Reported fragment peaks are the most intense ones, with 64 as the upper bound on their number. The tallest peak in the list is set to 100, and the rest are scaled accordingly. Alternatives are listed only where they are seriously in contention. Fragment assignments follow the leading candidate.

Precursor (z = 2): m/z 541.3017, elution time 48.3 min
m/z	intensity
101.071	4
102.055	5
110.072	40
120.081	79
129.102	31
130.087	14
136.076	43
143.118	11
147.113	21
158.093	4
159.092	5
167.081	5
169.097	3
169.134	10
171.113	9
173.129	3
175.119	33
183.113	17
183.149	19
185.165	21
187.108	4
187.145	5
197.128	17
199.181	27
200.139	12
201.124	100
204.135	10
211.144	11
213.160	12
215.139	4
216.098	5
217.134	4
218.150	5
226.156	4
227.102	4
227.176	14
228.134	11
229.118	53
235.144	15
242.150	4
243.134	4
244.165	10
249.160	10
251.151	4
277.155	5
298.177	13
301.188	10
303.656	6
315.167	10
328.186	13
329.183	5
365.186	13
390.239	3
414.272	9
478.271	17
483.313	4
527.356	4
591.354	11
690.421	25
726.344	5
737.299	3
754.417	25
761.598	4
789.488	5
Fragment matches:
a2	201.124
b2	229.118
imm. Y	136.076
y1-H2O	129.102
y6	754.417
y6-CH4SO	690.421
y1	147.113
y4	478.271
y1-NH3	130.087
y3	365.186
b3	328.186
y2-H2O	200.139
y5	591.354
y3-CH4SO	301.188
y4-CH4SO	414.272
y7-CH4SO	789.488
y2	218.150
y5-CH4SO	527.356
internal YIL	390.239
Hits: {"DLVYILM[Oxidation]AK": "99%"}
PTMs: oxidation on M7
Chemical formula: C50H84N10O14S
Monoisotopic mass: 1080.5889 Da
Error: -0.1 ppm
Matched intensity: 45%
Bond coverage: 7 of 8
Species: Homo sapiens
Observed mass: 1080.589 Da
Residues the ladder does not order: D1-L2

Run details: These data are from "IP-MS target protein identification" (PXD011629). Sample conditions: material: SDS-PAGE gel band of immunoprecipitate; treatment: immunoprecipitation with monoclonal antibody; extract: antibody pull-down, in-gel digest. Digestion was done with trypsin. Fragmentation technique: HCD.